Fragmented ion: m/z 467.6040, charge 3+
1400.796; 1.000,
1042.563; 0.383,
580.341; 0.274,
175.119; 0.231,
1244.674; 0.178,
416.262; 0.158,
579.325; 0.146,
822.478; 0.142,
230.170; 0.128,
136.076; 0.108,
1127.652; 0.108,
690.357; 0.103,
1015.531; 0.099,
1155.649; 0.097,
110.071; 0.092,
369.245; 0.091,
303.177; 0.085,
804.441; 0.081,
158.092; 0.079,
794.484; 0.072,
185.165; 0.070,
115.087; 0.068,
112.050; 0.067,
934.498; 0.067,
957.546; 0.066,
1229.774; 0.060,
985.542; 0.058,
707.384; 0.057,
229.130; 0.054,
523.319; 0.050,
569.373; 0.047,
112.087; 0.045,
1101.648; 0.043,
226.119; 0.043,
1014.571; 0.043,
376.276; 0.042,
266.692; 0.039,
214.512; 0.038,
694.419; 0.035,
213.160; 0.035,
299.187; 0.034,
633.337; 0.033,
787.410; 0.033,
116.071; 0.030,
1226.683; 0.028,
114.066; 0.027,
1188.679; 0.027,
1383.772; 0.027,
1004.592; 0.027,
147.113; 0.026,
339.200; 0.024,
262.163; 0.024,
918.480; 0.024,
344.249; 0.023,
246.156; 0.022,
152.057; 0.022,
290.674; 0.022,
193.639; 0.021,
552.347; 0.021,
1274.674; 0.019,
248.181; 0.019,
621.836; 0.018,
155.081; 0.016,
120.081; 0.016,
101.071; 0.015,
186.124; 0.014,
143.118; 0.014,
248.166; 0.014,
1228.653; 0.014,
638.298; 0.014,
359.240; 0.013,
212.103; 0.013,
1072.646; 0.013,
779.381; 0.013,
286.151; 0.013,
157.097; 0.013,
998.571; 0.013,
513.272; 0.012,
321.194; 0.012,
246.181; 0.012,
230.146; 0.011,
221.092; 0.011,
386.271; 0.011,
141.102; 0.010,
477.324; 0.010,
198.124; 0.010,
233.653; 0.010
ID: [TMT6plex]-RPGGPQYGIAR
Match confidence: 99%
Could also be: n/a
Mods: a TMT 6/10/11-plex tag on the N-terminus; Elemental formula: C59[13C]4H102N19[15N]O16; Calculated mass: 1399.7887 Da; Precursor error: +1.0 ppm; Matched intensity: 72%; Cleavages seen: 9 of 10; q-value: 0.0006; Protein's organism: Homo sapiens; Order not shown by the fragments: none
Annotated peaks: 1400.796 is parent, 1042.563 is b8, 580.341 is b4-NH3, 175.119 is y1, 416.262 is y4, 579.325 is y5, 822.478 is b6, 230.170 is cleaved tag, 136.076 is imm. Y, 1127.652 is a9, 690.357 is y6-NH3, 1015.531 is y10, 1155.649 is b9, 804.441 is y7, 158.092 is y1-NH3, 794.484 is a6, 957.546 is a7, 985.542 is b7, 707.384 is y6, 229.130 is y2-NH3, 523.319 is b3-NH3, 112.087 is imm. R-NH3, 226.119 is int(PQ), 1014.571 is a8, 694.419 is b5, 299.187 is b4(2+), 787.410 is y7-NH3, 1226.683 is b10, 339.200 is b5-NH3(2+), 262.163 is b3-NH3(2+), 918.480 is y9, 246.156 is y2, 290.674 is b4-NH3(2+), 193.639 is b1(2+), 155.081 is int(PG), 101.071 is imm. Q, 359.240 is y3, 212.103 is int(PGG), 513.272 is b8-NH3(2+), 221.092 is int(YG), 386.271 is b1, 198.124 is int(PQ-CO), 233.653 is b2-NH3(2+)

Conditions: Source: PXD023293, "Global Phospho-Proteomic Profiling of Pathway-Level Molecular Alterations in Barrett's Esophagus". The sample under study is from Homo sapiens. Conditions of this sample: material: esophageal biopsy; multiplexed: Barrett's esophagus, paired adjacent normal and non-Barrett's control biopsies. Digestion: trypsin. Which instrument? Q Exactive HF-X. Fragment m/z values are singly charged equivalents where a charge could be assigned, and as recorded otherwise.